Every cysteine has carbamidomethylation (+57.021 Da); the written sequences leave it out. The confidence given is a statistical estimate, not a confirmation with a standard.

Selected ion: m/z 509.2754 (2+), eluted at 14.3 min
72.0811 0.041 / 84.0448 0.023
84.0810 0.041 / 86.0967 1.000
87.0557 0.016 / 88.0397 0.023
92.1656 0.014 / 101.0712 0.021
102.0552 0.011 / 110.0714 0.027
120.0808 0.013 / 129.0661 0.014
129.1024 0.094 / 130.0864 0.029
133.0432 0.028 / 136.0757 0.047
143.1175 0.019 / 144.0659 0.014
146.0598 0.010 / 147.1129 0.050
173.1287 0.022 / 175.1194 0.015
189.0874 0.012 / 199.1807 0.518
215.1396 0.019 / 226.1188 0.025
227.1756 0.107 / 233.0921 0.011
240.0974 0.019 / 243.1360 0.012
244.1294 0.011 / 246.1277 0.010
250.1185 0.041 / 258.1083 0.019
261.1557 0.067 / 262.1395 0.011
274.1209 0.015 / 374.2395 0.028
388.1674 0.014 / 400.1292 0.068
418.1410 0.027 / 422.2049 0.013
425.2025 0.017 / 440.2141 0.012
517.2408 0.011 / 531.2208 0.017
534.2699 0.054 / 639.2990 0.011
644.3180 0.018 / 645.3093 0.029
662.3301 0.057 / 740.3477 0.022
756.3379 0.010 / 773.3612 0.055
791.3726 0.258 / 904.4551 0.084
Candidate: IIEQCLNK
ID confidence: 0.99
Intensity explained: 86% | Organism: Mus musculus | Residues whose order the peaks leave open: none
Labelled peaks: 84.0448 is imm E-H2O, 84.0810 is imm K-NH3, 86.0967 is imm L/I, 87.0557 is imm N, 101.0712 is imm Q, 102.0552 is imm E, 129.1024 is y1-H2O, 130.0864 is y1-NH3, 133.0432 is imm C(cam), 147.1129 is y1, 199.1807 is a2, 215.1396 is int IE-CO, 227.1756 is b2, 240.0974 is int EQ-H2O, 243.1360 is int IE, 244.1294 is y2-NH3, 246.1277 is int CL-CO, 258.1083 is int EQ, 261.1557 is y2, 274.1209 is int CL, 374.2395 is y3, 388.1674 is int CLN, 400.1292 is int EQC-H2O, 418.1410 is int EQC, 517.2408 is y4-NH3, 531.2208 is int IEQC, 534.2699 is y4, 645.3093 is y5-NH3, 662.3301 is y5, 773.3612 is y6-H2O, 791.3726 is y6, 904.4551 is y7

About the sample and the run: The sample material stems from Mus musculus. Sample details: material: brain tryptic digest; dose: 500 ng peptide injected. Proteolytic enzyme: trypsin. Fragmentation: HCD; instrument: Q Exactive.